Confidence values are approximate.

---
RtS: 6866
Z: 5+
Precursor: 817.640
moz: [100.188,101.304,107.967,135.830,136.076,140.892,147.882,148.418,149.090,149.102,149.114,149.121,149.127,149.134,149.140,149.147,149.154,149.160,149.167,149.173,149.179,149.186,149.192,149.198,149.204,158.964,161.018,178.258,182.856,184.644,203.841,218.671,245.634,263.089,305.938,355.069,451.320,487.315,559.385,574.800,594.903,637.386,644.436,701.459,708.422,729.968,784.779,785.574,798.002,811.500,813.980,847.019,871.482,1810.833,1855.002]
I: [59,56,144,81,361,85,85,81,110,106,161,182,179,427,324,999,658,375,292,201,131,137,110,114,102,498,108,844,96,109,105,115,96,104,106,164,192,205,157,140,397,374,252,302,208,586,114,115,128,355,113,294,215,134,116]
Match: (tmtpro)-K(tmtpro)PVIAAVNGYALGGGC(cam)ELAMMC(cam)DIIYAGEK(tmtpro) (90%)
Mods: a TMTpro tag on the N-terminus, a TMTpro tag on K1, carbamidomethylation on C16, carbamidomethylation on C22 and a TMTpro tag on K30
Calculated mass: 4083.1487 Da
Protein's organism: Mus musculus
Matched peaks:
Imm-Y: 136.076
y1: 451.320
b5++: 559.385
b6++: 594.903
y3: 637.386
b7++: 644.436
b8++: 701.459
y4: 708.422
b9++: 729.968
b10++: 811.500
b11++: 847.019
y5: 871.482

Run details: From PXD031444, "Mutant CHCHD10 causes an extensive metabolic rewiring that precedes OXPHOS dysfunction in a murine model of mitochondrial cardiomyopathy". Taxonomy: Mus musculus. Experimental condition: material: heart. Digestion protease: trypsin. Instrument = Orbitrap Fusion Lumos; fragmentation = HCD.